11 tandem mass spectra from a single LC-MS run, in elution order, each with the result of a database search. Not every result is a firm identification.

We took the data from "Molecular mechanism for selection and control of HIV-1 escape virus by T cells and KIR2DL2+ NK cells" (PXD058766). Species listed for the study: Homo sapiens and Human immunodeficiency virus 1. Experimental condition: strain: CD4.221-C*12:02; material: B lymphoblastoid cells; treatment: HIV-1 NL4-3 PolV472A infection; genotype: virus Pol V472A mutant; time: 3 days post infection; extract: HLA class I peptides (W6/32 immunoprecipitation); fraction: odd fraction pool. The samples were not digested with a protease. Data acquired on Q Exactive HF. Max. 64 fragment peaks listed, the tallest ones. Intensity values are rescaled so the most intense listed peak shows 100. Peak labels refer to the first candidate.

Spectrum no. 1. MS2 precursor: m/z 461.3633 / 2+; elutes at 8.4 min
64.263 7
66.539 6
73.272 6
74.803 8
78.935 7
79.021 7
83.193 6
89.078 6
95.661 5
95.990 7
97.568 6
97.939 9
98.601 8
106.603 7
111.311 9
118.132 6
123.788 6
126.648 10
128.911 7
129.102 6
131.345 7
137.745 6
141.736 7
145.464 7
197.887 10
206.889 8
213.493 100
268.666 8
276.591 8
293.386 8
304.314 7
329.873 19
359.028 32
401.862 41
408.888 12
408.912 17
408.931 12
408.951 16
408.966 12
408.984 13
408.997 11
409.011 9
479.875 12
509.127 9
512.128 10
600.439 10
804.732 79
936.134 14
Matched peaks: -
Best candidate: unknown
Neutral mass: 920.712 Da

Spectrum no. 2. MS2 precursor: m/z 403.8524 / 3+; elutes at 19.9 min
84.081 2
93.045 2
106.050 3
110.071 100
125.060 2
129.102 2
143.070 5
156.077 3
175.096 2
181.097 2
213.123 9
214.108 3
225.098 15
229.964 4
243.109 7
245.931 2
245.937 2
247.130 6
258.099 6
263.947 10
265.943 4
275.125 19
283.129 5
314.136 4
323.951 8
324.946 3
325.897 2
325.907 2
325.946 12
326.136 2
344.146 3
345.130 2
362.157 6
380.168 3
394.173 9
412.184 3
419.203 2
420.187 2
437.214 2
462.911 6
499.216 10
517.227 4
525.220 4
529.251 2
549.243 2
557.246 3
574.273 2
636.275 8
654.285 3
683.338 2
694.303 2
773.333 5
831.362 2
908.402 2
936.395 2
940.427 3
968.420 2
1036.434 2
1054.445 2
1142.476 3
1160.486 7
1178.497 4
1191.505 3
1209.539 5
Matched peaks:
- 106.050: y1 +S
- 243.109: y2 +H
- 380.168: y3 +H
- 574.273: y5 +PP
- 225.098: b2 +SH
- 362.157: b3 +H
- 499.216: b4 +H
- 636.275: b5 +H
- 344.146: b3-H2O
- 1209.539: precursor
- 247.130: int(HH-CO)
- 275.125: int(HH)
- 412.184: int(HHH)
- 549.243: int(HHHH)
- 110.071: H immonium
Best candidate: SHHHHPPHHS
Probability correct: 98%
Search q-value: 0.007; Species: Homo sapiens; Neutral mass: 1208.535 Da; Stretches of unproven order: S1-H2

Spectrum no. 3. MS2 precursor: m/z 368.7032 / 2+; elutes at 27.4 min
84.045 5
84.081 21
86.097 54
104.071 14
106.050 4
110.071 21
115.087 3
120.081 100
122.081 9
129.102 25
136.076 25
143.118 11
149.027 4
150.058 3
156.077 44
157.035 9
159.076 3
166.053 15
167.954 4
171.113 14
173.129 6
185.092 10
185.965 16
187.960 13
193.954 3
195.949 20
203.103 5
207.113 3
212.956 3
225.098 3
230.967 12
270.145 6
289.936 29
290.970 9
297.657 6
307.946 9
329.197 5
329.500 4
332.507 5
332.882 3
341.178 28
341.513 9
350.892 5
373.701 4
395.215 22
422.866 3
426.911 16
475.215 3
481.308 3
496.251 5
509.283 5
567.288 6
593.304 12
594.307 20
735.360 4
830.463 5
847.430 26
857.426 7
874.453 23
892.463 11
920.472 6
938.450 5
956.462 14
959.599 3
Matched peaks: -
Best candidate: unassigned
Neutral mass: 735.392 Da

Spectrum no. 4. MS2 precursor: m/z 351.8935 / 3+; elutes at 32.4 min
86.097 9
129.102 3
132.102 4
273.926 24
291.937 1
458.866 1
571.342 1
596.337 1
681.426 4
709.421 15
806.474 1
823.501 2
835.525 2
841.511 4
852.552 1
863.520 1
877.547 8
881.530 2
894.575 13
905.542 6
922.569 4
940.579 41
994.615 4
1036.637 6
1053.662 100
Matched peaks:
- 132.102: y1 +L
- 823.501: b7
- 922.569: b8 +V
- 596.337: b5-NH3
- 709.421: b6-NH3
- 806.474: b7-NH3
- 905.542: b8-NH3
- 894.575: a8
- 1053.662: precursor
- 86.097: L/I immonium
Best candidate: RSRGRIPVL
Probability correct: 90%
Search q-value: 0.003; Species: Homo sapiens; Neutral mass: 1052.659 Da; Stretches of unproven order: R1-P7

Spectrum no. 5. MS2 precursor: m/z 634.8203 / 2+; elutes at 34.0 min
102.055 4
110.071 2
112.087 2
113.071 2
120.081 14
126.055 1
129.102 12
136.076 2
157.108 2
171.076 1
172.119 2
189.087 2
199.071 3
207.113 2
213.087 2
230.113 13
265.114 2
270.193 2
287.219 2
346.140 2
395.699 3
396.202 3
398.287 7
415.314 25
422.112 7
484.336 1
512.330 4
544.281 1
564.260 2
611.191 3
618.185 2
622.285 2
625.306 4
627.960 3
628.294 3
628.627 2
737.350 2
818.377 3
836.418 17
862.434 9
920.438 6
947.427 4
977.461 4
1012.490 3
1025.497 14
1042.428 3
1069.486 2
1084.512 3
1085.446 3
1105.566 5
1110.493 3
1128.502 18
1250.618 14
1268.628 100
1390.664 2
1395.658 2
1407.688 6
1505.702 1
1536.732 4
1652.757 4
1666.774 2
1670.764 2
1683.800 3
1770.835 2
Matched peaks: -
Best candidate: none found
Neutral mass: 1267.626 Da

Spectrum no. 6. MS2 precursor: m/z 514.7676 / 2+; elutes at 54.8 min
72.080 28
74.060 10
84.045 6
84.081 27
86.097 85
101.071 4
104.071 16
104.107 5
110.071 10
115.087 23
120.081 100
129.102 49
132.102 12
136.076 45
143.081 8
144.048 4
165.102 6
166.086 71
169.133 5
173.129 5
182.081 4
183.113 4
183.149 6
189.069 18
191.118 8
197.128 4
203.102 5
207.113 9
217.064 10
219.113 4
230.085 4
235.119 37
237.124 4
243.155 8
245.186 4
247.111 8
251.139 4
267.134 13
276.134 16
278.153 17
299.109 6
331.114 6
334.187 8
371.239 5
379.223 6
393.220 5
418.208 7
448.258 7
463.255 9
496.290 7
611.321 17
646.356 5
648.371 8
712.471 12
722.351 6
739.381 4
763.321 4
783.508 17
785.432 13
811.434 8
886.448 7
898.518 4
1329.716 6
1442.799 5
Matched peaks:
- 278.153: y2 +KM
- 448.258: y4 +GI
- 611.321: y5 +Y
- 739.381: y6 +Q
- 886.448: y7 +F
- 143.081: b2 +AA
- 418.208: b4 +FQ
- 722.351: y6-NH3
- 115.087: a2
- 84.045: Q-NH3 immonium
- 84.081: K-NH3 immonium
- 86.097: L/I immonium
- 101.071: Q immonium
- 120.081: F immonium
- 136.076: Y immonium
Best candidate: AAFQYGIKM
Probability correct: 90%
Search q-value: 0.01; Species: Homo sapiens; Neutral mass: 1027.521 Da; Stretches of unproven order: G6-I7, K8-M9
Likely interfering peptide: VM[Oxidation]APRTLLL (2+), giving y1 132.102, y2 245.186, b2 247.111, y6 712.471, y7 783.508, b7 785.432, b8 898.518

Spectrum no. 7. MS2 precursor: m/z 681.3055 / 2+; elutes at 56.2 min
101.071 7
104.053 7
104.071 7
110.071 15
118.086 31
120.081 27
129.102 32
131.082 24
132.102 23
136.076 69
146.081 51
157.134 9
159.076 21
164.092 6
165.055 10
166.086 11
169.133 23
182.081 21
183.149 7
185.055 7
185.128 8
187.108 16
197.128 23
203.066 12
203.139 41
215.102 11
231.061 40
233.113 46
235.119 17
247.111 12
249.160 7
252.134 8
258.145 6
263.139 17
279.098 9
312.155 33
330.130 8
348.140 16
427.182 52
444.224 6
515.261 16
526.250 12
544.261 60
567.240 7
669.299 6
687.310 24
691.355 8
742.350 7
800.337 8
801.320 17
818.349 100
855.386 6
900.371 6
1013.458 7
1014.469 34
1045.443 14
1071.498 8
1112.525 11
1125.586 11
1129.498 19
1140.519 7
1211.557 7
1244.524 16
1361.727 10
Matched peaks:
- 118.086: y1 +V
- 233.113: y2 +D
- 348.140: y3 +D
- 544.261: y5 +PV
- 258.145: b2 +KE
- 444.224: b3 +W
- 687.310: b5 +QD
- 818.349: b6 +M
- 1014.469: b8 +PV
- 1129.498: b9 +D
- 1244.524: b10 +D
- 215.102: y2-H2O
- 330.130: y3-H2O
- 526.250: y5-H2O
- 900.371: y8-H2O
- 669.299: b5-H2O
- 800.337: b6-H2O
- 801.320: b6-NH3
- 312.155: int(PVD)
- 427.182: int(PVDD)
- 101.071: Q immonium
- 104.053: M immonium
Best candidate: KEWQDMPVDDV
Probability correct: 99%
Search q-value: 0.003; Species: Homo sapiens; Neutral mass: 1360.596 Da; Stretches of unproven order: K1-E2, Q4-D5, P7-V8

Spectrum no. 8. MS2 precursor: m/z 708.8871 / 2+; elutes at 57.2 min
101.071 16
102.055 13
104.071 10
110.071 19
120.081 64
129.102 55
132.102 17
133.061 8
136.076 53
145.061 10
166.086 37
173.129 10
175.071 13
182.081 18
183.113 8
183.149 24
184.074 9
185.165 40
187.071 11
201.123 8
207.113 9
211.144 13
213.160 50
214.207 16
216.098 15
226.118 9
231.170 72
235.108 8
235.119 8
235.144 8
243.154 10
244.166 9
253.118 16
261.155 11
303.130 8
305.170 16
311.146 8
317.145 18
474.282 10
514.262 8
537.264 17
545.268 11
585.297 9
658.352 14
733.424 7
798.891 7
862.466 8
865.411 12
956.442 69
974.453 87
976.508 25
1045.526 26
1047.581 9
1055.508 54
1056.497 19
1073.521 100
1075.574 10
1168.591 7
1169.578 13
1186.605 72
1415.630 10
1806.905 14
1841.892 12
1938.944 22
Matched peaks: -
Best candidate: unassigned
Neutral mass: 1415.760 Da

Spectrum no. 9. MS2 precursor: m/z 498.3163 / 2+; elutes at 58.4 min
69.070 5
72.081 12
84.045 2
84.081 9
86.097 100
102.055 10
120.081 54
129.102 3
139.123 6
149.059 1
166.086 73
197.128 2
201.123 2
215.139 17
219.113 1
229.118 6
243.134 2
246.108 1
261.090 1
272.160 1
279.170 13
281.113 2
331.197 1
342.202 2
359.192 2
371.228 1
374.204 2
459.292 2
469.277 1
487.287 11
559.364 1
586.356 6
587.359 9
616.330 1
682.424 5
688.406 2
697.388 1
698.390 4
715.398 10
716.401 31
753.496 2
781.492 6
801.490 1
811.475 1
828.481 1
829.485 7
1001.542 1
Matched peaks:
- 682.424: y6
- 215.139: b2 +TL
- 781.492: b7
- 197.128: b2-H2O
- 753.496: a7
- 72.081: V immonium
- 86.097: L/I immonium
Best candidate: TLVRITPVP
Probability correct: 30%
Neutral mass: 994.618 Da

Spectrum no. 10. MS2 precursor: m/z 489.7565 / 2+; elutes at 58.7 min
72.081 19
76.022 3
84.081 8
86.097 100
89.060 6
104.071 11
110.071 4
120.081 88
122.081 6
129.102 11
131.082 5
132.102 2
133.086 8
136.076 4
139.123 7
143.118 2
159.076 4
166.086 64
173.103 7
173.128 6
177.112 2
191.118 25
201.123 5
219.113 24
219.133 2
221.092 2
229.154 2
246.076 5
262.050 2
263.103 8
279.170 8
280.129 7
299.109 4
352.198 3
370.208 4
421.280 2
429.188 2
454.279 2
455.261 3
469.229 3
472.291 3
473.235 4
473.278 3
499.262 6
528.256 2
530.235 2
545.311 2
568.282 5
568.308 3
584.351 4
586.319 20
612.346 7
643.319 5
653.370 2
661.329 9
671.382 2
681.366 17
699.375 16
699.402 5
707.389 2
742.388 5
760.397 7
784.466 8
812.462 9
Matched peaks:
- 132.102: y1 +L
- 370.208: y3 +HT
- 661.329: y6 +GSF
- 760.397: y7 +V
- 219.113: b2 +FA
- 352.198: y3-H2O
- 499.262: y4-H2O
- 643.319: y6-H2O
- 742.388: y7-H2O
- 191.118: a2
- 429.188: int(GSFH)
- 72.081: V immonium
- 86.097: L/I immonium
- 110.071: H immonium
- 120.081: F immonium
Best candidate: FAVGSFHTL
Probability correct: 70%
Neutral mass: 977.498 Da

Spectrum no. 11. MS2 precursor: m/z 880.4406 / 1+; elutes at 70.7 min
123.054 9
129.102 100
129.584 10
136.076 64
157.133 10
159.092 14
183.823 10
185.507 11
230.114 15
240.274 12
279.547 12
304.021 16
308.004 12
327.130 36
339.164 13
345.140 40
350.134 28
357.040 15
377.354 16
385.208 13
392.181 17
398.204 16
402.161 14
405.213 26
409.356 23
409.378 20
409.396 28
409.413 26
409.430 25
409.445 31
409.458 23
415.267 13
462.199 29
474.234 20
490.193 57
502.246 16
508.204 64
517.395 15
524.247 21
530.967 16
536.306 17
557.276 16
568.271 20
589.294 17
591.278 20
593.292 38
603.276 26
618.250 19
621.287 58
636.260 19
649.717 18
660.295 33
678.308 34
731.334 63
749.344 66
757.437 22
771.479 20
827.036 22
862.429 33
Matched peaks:
- 536.306: y5
- 230.114: b3 +SAA
- 345.140: b4 +D
- 508.204: b5 +Y
- 621.287: b6 +L
- 678.308: b7 +G
- 749.344: b8 +A
- 327.130: b4-H2O
- 490.193: b5-H2O
- 603.276: b6-H2O
- 660.295: b7-H2O
- 731.334: b8-H2O
- 593.292: a6
- 862.429: precursor-H2O
- 350.134: int(ADY)
- 392.181: int(DYL)
- 405.213: int(YLGA)
- 136.076: Y immonium
Best candidate: SAADYLGAL
Probability correct: 98%
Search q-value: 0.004; Species: Homo sapiens; Neutral mass: 879.433 Da; Stretches of unproven order: S1-A3